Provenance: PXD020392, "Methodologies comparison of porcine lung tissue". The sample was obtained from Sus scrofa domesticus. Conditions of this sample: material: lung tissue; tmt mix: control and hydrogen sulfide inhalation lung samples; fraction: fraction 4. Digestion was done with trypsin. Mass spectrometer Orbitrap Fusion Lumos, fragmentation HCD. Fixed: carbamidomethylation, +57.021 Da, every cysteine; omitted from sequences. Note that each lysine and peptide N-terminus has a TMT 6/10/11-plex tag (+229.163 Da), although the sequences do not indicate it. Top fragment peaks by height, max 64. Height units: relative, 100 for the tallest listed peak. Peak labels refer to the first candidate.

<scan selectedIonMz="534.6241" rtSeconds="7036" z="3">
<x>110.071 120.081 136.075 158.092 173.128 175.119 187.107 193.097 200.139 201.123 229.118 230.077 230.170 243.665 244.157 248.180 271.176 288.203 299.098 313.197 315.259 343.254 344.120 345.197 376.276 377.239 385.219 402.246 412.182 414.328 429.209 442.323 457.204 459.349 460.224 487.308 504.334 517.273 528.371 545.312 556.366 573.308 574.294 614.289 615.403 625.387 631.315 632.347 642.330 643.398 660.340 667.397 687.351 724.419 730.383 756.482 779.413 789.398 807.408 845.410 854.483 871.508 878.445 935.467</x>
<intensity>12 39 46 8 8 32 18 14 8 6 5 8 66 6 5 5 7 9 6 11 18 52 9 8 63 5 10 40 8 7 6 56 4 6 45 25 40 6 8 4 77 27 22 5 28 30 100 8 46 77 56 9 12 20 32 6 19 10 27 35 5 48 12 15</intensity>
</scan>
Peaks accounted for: 230.17 = tag ion | 376.28 = y1 | 660.34 = b4 | 642.33 = b4-H2O | 136.08 = imm. Y | 460.22 = b2 | 504.33 = y2 | 120.08 = imm. F | 807.41 = b5 | 573.31 = b3 | 487.31 = y2-NH3 | 724.42 = y4 | 779.41 = a5 | 935.47 = b7 | 878.45 = b6 | 789.40 = b5-H2O | 667.40 = y3 | 632.35 = a4 | 345.20 = b1 | 244.16 = y2-NH3^2 | 545.31 = a3
Likeliest peptide: DDLSFAGYQK
Match probability: 0.99
Lower-ranked matches: nothing close
Calculated monoisotopic mass: 1600.8503 Da; Error: +0.1 ppm; Explained intensity: 40%; Backbone bonds with an ion: 9 of 9; Measured neutral mass: 1600.850 Da; Order not shown by the fragments: none